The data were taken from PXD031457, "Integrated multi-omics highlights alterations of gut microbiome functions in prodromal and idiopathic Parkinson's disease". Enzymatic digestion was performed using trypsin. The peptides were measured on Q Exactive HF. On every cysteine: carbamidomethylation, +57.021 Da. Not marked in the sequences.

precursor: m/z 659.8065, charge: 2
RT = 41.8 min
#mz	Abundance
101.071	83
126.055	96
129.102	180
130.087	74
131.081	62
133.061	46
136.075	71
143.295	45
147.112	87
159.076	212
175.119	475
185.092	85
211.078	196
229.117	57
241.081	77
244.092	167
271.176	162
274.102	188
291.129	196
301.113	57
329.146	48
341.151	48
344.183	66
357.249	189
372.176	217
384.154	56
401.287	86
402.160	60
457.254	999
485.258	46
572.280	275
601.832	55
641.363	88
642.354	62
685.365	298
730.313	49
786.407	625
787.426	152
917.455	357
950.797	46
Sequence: TGDQMTLDGPQR, 99%
Modified residues: none; Theoretical neutral mass: 1317.5983 Da; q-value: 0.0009; Neutral mass: 1317.598 Da; Cleavage: one end was not made by the enzyme; Residues whose order the peaks leave open: T1-G2, G9-Q11
What each peak is: y4 at 457.254, y7 at 786.407, y1 at 175.119, y8 at 917.455, y6 at 685.365, y5 at 572.280, b2 at 159.076, b3 at 274.102, internal DQ at 244.092, immonium Q at 101.071, a2 at 131.081, b4 at 402.160, internal LD at 229.117, internal GDQ at 301.113, b4-H2O at 384.154, b7-NH3 at 730.313